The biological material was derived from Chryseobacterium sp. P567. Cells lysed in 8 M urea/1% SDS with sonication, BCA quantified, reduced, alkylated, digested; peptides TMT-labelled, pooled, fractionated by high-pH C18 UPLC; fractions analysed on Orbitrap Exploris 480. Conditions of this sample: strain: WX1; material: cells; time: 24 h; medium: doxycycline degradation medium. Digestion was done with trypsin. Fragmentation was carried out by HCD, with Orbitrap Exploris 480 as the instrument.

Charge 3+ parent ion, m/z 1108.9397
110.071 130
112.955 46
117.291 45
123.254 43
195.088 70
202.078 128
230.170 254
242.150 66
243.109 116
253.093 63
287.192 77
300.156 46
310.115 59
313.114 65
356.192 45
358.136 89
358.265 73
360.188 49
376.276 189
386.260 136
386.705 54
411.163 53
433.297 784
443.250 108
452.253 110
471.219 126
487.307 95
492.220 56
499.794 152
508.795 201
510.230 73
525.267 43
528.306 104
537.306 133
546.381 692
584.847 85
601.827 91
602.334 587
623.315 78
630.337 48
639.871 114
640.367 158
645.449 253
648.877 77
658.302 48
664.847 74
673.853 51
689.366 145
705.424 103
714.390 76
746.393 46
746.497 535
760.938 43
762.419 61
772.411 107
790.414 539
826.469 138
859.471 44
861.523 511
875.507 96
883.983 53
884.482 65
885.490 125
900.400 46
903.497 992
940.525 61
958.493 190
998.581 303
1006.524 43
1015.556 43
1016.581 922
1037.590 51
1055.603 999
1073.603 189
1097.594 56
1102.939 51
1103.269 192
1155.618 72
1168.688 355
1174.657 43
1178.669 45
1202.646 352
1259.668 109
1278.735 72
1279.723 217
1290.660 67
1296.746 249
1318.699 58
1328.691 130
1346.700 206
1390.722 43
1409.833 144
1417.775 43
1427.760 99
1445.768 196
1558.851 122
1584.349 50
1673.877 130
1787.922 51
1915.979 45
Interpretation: (+229.16)-GVTDSTIIGEGSVLDNQIQIGHDTVIGK(+229.16)
ID confidence: more likely than not, 65%
Other contenders: (+229.16)-GVTDSTLIGEGSVLDNQIQIGHDTVIGK(+229.16) - less likely, 35%
Observed mass: 3323.797 Da
Assigned peaks, taking the likeliest candidate: {"1055.603": "y8", "903.497": "b7", "1016.581": "b8", "433.297": "y2", "546.381": "y3", "602.334": "b4", "790.414": "b6", "746.497": "y5", "861.523": "y6", "1168.688": "y9", "1202.646": "b10", "998.581": "y7", "230.170": "intact tag", "645.449": "y4", "1296.746": "y10", "1279.723": "y10-NH3", "1346.700": "b12", "1445.768": "b13", "1103.269": "precursor-NH3³⁺", "376.276": "y1", "1073.603": "b9", "640.367": "y10-NH3²⁺", "499.794": "y7²⁺", "689.366": "b5", "1409.833": "y11", "826.469": "y13²⁺", "386.260": "b2", "110.071": "imm(H)", "1673.877": "b15", "1328.691": "b12-H2O", "471.219": "int(LDNQ)", "885.490": "b7-H2O", "1558.851": "b14", "243.109": "int(NQ)", "639.871": "y10-H2O²⁺", "1259.668": "b11", "528.306": "y8²⁺", "705.424": "y11²⁺", "1427.760": "b13-H2O", "875.507": "a7", "487.307": "b3", "358.136": "int(DNQ)", "584.847": "y9²⁺", "648.877": "y10²⁺", "287.192": "b1", "358.265": "a2", "1278.735": "y10-H2O", "195.088": "int(GH)", "242.150": "int(QI)", "884.482": "y14²⁺ M+1", "253.093": "int(HD)", "940.525": "y15²⁺", "762.419": "a6", "310.115": "int(GHD)", "1318.699": "a12", "883.983": "y14²⁺", "411.163": "int(GHDT)", "1102.939": "precursor-H2O³⁺", "1037.590": "y8-H2O", "1787.922": "b16", "300.156": "int(IGE)", "356.192": "int(NQI)", "1915.979": "b17", "1417.775": "a13", "760.938": "y12-NH3²⁺", "1174.657": "a10"}